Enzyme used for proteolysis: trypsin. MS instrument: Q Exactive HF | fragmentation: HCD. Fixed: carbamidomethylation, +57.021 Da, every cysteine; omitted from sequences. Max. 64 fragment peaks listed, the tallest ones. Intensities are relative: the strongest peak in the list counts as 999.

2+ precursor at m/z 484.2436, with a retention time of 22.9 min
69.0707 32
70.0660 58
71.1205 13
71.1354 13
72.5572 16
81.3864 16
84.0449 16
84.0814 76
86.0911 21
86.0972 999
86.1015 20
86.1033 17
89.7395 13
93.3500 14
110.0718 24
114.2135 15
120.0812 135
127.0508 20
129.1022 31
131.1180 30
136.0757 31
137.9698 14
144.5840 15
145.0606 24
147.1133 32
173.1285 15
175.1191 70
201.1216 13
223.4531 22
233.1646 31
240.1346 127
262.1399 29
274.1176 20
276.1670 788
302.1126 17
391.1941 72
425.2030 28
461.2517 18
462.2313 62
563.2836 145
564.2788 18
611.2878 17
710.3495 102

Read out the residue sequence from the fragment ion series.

A neutral mass of 966.473 Da follows from the precursor at m/z 484.2436 with charge 2+.

y series, C-terminal end first, starting from the mass of water plus a proton (19.018):
y1 175.1191: +156.1013 = R
y2 276.1670: +101.0479 = T
y3 391.1941: +115.0271 = perhaps D
y4 462.2313: +71.0372 = A
y5 563.2836: +101.0523 = T
y6 710.3495: +147.0659 = F
MH+ exceeds the last y ion by 257.13, corresponding to perhaps A + W, or E + K, or R + T (order unknown)

Together the steps give [257.13 Da]FTA[115.0271 Da]TR, with each open stretch written as its mass.

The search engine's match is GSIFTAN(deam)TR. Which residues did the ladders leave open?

- GSI: calculated 257.138, observed 257.13
- N(deam): calculated 115.027, observed 115.0271
Whole peptide: calculated 966.477 Da, measured 966.473.

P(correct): 0.99
Explained peaks:
86.0972 Imm-L/I
120.0812 Imm-F
127.0508 b_2-H2O
145.0606 b_2
173.1285 int SI-CO
175.1191 y_1
201.1216 int SI
240.1346 b_3-H2O
276.1670 y_2
391.1941 y_3
462.2313 y_4
563.2836 y_5
710.3495 y_6